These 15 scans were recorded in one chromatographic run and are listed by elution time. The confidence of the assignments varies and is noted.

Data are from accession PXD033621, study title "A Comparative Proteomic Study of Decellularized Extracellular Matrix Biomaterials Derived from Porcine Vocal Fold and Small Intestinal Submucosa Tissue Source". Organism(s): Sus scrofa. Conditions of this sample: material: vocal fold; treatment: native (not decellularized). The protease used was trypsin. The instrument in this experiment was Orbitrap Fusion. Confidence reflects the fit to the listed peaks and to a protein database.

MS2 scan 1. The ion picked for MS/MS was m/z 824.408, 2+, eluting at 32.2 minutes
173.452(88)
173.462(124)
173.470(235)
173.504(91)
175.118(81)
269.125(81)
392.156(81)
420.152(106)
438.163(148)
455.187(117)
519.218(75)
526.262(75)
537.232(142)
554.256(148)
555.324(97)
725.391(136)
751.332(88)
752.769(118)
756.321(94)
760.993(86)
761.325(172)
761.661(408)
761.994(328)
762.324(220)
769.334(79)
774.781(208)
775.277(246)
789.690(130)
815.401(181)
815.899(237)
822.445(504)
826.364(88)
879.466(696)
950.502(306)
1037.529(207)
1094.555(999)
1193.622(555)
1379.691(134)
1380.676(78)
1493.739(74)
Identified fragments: [(175.118, "y1 +R"), (555.324, "y5"), (725.391, "y7 +P(ox)G"), (822.445, "y8 +P"), (879.466, "y9 +G"), (950.502, "y10 +A"), (1037.529, "y11 +S"), (1094.555, "y12 +G"), (1193.622, "y13 +V"), (1379.691, "y15 +GE"), (1493.739, "y16 +N"), (269.125, "b3 +GPN"), (455.187, "b5 +GE"), (554.256, "b6 +V"), (826.364, "b10"), (438.163, "b5-NH3"), (537.232, "b6-NH3"), (751.332, "b9-H2O"), (526.262, "a6"), (815.401, "precursor-H2O++"), (815.899, "precursor-NH3++")]
Putative peptide: GPNGEVGSAGPP(ox)GPP(ox)GLR 70%

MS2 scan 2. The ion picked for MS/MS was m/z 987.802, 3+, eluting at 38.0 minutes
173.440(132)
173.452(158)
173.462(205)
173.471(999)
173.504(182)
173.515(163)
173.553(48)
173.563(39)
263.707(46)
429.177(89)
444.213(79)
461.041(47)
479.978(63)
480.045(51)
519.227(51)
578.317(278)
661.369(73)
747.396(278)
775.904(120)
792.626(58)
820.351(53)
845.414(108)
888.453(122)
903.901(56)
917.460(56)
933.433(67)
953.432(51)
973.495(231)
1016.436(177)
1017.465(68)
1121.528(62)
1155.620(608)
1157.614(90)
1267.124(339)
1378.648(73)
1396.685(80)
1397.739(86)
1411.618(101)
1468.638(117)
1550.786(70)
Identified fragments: [(661.369, "y7"), (1155.620, "y13"), (578.317, "y13++"), (747.396, "y17++"), (1550.786, "y18 +G"), (775.904, "y18++"), (1267.124, "y28++"), (429.177, "b5"), (1411.618, "b15"), (1468.638, "b16 +G"), (903.901, "b20++")]
Putative peptide: GDAGQP(ox)GEKGSP(ox)GP(ox)QGPP(ox)GAP(ox)GPGGISGITGAR 20%; alternatively GDAGQP(ox)GEKGSP(ox)GP(ox)QGPP(ox)GAPGP(ox)GGISGITGAR 20%
The peaks do not settle the modification site.

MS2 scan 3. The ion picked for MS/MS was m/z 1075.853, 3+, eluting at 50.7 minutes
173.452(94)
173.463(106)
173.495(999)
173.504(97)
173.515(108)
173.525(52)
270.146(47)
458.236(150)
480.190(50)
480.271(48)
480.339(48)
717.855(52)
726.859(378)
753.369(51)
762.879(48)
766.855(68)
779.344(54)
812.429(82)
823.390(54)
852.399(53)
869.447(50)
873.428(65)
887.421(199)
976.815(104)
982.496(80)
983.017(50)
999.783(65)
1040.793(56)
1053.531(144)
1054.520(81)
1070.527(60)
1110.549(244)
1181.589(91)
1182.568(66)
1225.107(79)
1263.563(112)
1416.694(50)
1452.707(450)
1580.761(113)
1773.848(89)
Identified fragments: [(458.236, "y4"), (812.429, "y8"), (869.447, "y9 +G"), (1053.531, "y11 +PS"), (1110.549, "y12 +G"), (1181.589, "y13 +A"), (1452.707, "y16 +P(ox)GT"), (726.859, "y16++"), (1580.761, "y18 +GA"), (1263.563, "b14"), (766.855, "b17++ +P(ox)GV"), (823.390, "b18++ +L"), (1773.848, "b20 +GA"), (887.421, "b20++"), (717.855, "y16-H2O++"), (753.369, "y17-H2O++"), (270.146, "internal P(ox)GV")]
Putative peptide: GPSGPP(ox)GPDGNKGEP(ox)GVLGAP(ox)GTAGPSGPSGLPGER 30%

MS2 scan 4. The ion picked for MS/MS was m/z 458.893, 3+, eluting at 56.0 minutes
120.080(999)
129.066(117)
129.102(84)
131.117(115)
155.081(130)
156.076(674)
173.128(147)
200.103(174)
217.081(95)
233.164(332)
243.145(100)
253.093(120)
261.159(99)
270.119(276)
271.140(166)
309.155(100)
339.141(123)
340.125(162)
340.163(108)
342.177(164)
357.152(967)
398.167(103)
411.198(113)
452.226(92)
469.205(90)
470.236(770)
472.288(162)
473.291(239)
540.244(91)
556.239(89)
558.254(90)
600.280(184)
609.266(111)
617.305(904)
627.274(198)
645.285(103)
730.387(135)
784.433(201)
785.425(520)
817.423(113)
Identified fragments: [(156.076, "y1 +H"), (270.119, "y2 +N"), (357.152, "y3 +S"), (470.236, "y4 +I"), (617.305, "y5 +F"), (309.155, "y5++"), (730.387, "y6 +L"), (817.423, "y7 +S"), (129.066, "b2 +AG"), (200.103, "b3 +A"), (271.140, "b4 +A"), (342.177, "b5 +A"), (558.254, "b7 +SE"), (645.285, "b8 +S"), (253.093, "y2-NH3"), (339.141, "y3-H2O"), (340.125, "y3-NH3"), (452.226, "y4-H2O"), (600.280, "y5-NH3"), (411.198, "b6-H2O"), (540.244, "b7-H2O"), (627.274, "b8-H2O"), (243.145, "a4"), (217.081, "internal SE"), (233.164, "internal LF-CO"), (261.159, "internal LF"), (120.080, "imm(F)")]
Putative peptide: AGAAASESLFISNH 99%
PTMs: none | From protein: Fructose-bisphosphate aldolase (ALDOA, A0A8D1HN75) | Residues whose order the peaks leave open: A1-G2, S6-E7

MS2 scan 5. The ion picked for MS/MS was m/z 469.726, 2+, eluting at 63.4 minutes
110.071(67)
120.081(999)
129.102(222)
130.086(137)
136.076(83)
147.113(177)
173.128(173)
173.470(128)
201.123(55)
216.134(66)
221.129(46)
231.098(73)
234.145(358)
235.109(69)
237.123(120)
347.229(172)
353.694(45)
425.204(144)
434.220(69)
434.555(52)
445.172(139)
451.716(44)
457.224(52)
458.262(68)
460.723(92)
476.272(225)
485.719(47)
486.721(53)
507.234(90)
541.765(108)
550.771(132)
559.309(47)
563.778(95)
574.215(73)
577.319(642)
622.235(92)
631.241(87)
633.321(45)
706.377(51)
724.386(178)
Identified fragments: [(147.113, "y1 +K"), (234.145, "y2 +S"), (347.229, "y3 +I"), (476.272, "y4 +E"), (577.319, "y5 +T"), (724.386, "y6 +F"), (129.102, "y1-H2O"), (130.086, "y1-NH3"), (216.134, "y2-H2O"), (458.262, "y4-H2O"), (559.309, "y5-H2O"), (706.377, "y6-H2O"), (353.694, "y6-H2O++"), (445.172, "b4-H2O"), (574.215, "b5-H2O"), (460.723, "precursor-H2O++"), (173.128, "internal IS-CO"), (201.123, "internal IS"), (231.098, "internal TE"), (120.081, "imm(F)")]
Putative peptide: (fo)-ADFTEISK 90%
PTMs: formylation on the N-terminus | Residues whose order the peaks leave open: A1-D2

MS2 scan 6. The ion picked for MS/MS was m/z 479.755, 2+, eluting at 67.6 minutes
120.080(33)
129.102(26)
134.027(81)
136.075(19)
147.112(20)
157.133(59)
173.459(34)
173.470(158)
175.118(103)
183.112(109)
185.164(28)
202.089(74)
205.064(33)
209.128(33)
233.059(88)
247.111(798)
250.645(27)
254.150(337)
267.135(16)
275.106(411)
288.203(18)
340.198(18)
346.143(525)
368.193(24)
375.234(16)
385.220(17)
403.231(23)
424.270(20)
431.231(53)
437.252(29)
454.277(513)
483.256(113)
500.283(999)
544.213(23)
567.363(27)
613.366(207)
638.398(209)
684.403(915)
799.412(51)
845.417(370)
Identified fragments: [(175.118, "y1 +R"), (288.203, "y2 +L"), (403.231, "y3 +S(fo)"), (500.283, "y4 +P"), (250.645, "y4++"), (613.366, "y5 +I"), (684.403, "y6 +A"), (845.417, "y7 +C(cm)"), (275.106, "b2 +LC(cm)"), (346.143, "b3 +A"), (385.220, "y3-H2O"), (483.256, "y4-NH3"), (247.111, "a2"), (205.064, "internal C(cm)A-CO"), (233.059, "internal C(cm)A")]
Putative peptide: LC(cm)AIPS(fo)LR 90%
PTMs: carboxymethylation on C2 and formylation on S6 | Residues whose order the peaks leave open: none

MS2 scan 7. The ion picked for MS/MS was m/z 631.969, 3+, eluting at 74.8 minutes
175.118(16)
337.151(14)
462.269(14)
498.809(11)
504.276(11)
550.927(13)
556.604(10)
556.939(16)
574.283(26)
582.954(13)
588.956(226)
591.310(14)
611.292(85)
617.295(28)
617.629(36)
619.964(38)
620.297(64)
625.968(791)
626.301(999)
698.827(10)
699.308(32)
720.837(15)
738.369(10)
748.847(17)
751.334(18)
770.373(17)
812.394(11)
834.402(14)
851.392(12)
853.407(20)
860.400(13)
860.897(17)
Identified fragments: [(175.118, "y1 +R"), (504.276, "y4 +ELS"), (720.837, "y12++"), (770.373, "y13++ +V"), (834.402, "y14++ +Q"), (556.604, "y14+++"), (588.956, "y15+++ +P"), (617.295, "b5"), (337.151, "b3-H2O"), (625.968, "precursor-H2O+++"), (626.301, "precursor-NH3+++"), (556.939, "y14+++ 13C")]
Putative peptide: EPQVYTLPPPTEELSR and a calcium ion in place of two protons (+37.947 Da), position not fixed by the fragments 35%

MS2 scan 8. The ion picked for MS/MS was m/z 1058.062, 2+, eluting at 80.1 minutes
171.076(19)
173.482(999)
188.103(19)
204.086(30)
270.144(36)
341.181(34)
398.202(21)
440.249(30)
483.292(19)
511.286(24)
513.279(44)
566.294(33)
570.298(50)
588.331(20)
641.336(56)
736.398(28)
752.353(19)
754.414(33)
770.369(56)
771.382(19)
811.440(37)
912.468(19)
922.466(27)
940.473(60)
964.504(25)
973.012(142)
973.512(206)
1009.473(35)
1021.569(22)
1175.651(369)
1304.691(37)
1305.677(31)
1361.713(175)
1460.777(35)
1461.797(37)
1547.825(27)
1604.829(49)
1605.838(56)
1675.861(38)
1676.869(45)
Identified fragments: [(513.279, "y5"), (570.298, "y6 +G"), (641.336, "y7 +A"), (1021.569, "y11"), (1175.651, "y13 +PG"), (588.331, "y13++"), (1460.777, "y16 +VGE"), (1547.825, "y17 +S"), (1604.829, "y18 +G"), (1675.861, "y19 +A"), (973.012, "y22++ +P(ox)GV"), (341.181, "b4"), (440.249, "b5 +V"), (511.286, "b6 +A"), (754.414, "b9 +GSV"), (811.440, "b10 +G"), (940.473, "b11 +E"), (1304.691, "b15"), (1361.713, "b16 +G"), (964.504, "y22-NH3++"), (736.398, "b9-H2O"), (922.466, "b11-H2O"), (483.292, "a6"), (171.076, "internal P(ox)G"), (270.144, "internal P(ox)GV"), (398.202, "internal P(ox)GVAG"), (973.512, "y22++ 13C"), (1605.838, "y18 13C"), (1676.869, "y19 13C")]
Putative peptide: GLP(ox)GVAGSVGEPGPLGIAGPP(ox)GAR 70%

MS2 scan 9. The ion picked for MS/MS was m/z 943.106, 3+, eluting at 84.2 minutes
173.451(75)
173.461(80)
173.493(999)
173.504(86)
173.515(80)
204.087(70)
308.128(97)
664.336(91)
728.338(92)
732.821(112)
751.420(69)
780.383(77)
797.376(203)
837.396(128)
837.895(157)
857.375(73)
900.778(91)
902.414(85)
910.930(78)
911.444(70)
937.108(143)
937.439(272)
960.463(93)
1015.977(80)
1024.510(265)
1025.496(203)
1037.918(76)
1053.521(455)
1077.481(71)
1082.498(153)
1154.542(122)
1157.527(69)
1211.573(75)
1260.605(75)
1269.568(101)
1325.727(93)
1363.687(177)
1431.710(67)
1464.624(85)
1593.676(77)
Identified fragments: none made
Putative peptide: no reliable match

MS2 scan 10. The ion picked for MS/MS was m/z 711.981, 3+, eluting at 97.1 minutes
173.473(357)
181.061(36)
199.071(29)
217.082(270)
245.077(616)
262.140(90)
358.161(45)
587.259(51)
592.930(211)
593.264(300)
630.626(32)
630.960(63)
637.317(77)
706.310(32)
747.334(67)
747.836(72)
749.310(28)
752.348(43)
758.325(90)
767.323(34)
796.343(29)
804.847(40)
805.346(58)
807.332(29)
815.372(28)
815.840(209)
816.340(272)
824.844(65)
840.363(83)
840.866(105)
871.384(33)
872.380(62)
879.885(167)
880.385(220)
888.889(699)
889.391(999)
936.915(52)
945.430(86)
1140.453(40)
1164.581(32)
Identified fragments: [(262.140, "y2 +DK"), (637.317, "y5 +FVE"), (752.348, "y6 +D"), (747.334, "y12++"), (804.847, "y13++ +D"), (840.363, "y14++ +A"), (888.889, "y15++ +P"), (592.930, "y15+++"), (945.430, "y16++ +L"), (630.626, "y16+++"), (245.077, "b2 +DE"), (358.161, "b3 +L"), (749.310, "b13++"), (872.380, "b15++ +FV"), (871.384, "y7-H2O"), (796.343, "y13-NH3++"), (879.885, "y15-H2O++"), (880.385, "y15-NH3++"), (217.082, "a2"), (706.310, "precursor-NH3+++"), (593.264, "y15+++ 13C"), (630.960, "y16+++ 13C"), (747.836, "y12++ 13C"), (805.346, "y13++ 13C"), (840.866, "y14++ 13C"), (889.391, "y15++ 13C")]
Putative peptide: DELPADLNPLEHDFVEDK with a calcium ion in place of two protons (+37.947 Da) (unlocalised) 90%

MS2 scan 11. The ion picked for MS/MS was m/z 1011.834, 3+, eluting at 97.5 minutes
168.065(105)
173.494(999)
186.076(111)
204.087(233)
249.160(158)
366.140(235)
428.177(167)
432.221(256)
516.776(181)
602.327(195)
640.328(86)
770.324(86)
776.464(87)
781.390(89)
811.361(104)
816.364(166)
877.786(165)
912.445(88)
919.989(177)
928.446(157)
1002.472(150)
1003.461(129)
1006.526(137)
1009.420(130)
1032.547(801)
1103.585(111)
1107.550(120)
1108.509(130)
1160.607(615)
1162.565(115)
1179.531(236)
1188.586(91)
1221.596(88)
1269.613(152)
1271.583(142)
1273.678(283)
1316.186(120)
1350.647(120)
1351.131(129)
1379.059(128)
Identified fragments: [(432.221, "y4"), (602.327, "y6 +GL"), (1032.547, "y10"), (516.776, "y10++"), (1103.585, "y11 +A"), (1160.607, "y12 +G"), (1273.678, "y13 +L"), (919.989, "y19++"), (428.177, "b5"), (770.324, "b9")]
Putative peptide: GPSGEP(ox)GTAGPP(ox)GTP(ox)GPQGILGAP(ox)GFLGLP(ox)GSR 25%; alternatively GPSGEPGTAGP(ox)P(ox)GTP(ox)GPQGILGAP(ox)GFLGLP(ox)GSR 5%
The peaks do not settle the modification site.

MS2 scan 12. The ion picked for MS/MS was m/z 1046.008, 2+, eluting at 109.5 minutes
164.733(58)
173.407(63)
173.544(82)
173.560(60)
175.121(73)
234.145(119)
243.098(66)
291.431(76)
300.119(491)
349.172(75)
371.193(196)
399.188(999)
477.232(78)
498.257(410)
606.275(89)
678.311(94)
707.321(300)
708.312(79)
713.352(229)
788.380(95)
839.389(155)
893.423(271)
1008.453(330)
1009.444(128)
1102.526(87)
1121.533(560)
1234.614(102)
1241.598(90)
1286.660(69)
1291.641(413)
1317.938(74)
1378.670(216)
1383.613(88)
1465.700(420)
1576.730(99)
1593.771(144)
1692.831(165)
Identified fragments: [(234.145, "y2 +SK"), (349.172, "y3 +D"), (477.232, "y4 +Q"), (606.275, "y5 +E"), (707.321, "y6 +T"), (893.423, "y8 +SV"), (1008.453, "y9 +D"), (1121.533, "y10 +L"), (1234.614, "y11 +I"), (1291.641, "y12 +G"), (1378.670, "y13 +S"), (1465.700, "y14 +S"), (1593.771, "y15 +Q"), (1692.831, "y16 +V"), (243.098, "b2 +(fo)-VD"), (300.119, "b3 +G"), (399.188, "b4 +V"), (498.257, "b5 +V"), (713.352, "b7 +QS"), (788.380, "y7-H2O"), (1576.730, "y15-NH3"), (839.389, "b9-H2O"), (371.193, "a4")]
Putative peptide: (fo)-VDGVVQSSGILDSVTEQDSK 90%
PTMs: formylation on the N-terminus | Residues whose order the peaks leave open: V1-D2, S13-V14, S19-K20

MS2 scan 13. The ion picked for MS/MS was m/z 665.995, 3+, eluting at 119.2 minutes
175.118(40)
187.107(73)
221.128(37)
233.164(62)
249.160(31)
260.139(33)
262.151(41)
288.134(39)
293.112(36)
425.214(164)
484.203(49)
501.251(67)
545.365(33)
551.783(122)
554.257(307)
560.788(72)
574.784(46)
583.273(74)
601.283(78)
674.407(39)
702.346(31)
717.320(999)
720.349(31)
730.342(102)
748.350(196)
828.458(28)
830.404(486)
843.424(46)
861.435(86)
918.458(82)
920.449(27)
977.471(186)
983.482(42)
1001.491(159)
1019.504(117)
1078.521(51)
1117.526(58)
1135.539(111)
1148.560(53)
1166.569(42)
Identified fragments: [(175.118, "y1 +R"), (262.151, "y2 +S"), (425.214, "y3 +Y"), (554.257, "y4 +E"), (717.320, "y5 +Y"), (830.404, "y6 +L"), (977.471, "y7 +F"), (1078.521, "y8 +T"), (1135.539, "y9 +G"), (601.283, "b5"), (748.350, "b6 +F"), (861.435, "b7 +L"), (918.458, "b8 +G"), (1019.504, "b9 +T"), (1166.569, "b10 +F"), (1117.526, "y9-H2O"), (484.203, "b4-H2O"), (583.273, "b5-H2O"), (730.342, "b6-H2O"), (843.424, "b7-H2O"), (1001.491, "b9-H2O"), (501.251, "b9-H2O++"), (1148.560, "b10-H2O"), (574.784, "b10-H2O++"), (293.112, "internal YE")]
Putative peptide: EAK(cm)DVFLGTFLYEYSR 70%

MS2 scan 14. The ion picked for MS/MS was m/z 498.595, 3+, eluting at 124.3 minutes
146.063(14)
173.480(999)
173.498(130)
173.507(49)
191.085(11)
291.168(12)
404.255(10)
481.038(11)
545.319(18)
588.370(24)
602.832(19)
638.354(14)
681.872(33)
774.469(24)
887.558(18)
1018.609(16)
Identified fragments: [(291.168, "y3 +GSK"), (404.255, "y4 +L"), (588.370, "y6 +AL"), (774.469, "y7 +K(cm)"), (887.558, "y8 +L"), (1018.609, "y9 +M"), (545.319, "y10++ +A"), (602.832, "y11++ +D"), (638.354, "y12++ +A"), (681.872, "y13++ +S"), (191.085, "a2")]
Putative peptide: MSADAMLK(cm)ALLGSK 40%

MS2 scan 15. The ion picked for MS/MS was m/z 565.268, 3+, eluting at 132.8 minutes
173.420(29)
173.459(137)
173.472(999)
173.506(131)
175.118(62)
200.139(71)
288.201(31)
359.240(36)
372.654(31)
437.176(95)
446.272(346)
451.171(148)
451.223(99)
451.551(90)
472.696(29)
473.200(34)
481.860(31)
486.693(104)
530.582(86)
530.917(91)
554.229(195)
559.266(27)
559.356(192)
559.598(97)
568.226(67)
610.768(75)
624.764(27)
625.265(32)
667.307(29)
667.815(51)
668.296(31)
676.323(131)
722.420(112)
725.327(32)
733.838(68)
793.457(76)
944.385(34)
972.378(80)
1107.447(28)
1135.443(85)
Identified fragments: [(175.118, "y1 +R"), (288.201, "y2 +L"), (359.240, "y3 +A"), (446.272, "y4 +S"), (559.356, "y5 +I"), (722.420, "y6 +Y"), (793.457, "y7 +A"), (676.323, "y11++"), (733.838, "y12++ +D"), (972.378, "b8"), (1135.443, "b9 +Y"), (667.815, "y11-NH3++"), (725.327, "y12-NH3++"), (200.139, "a2"), (944.385, "a8"), (1107.447, "a9"), (559.266, "precursor-H2O+++"), (559.598, "precursor-NH3+++")]
Putative peptide: NLDPFFEAYISALR plus a calcium ion in place of two protons (+37.947 Da), site not determined 90%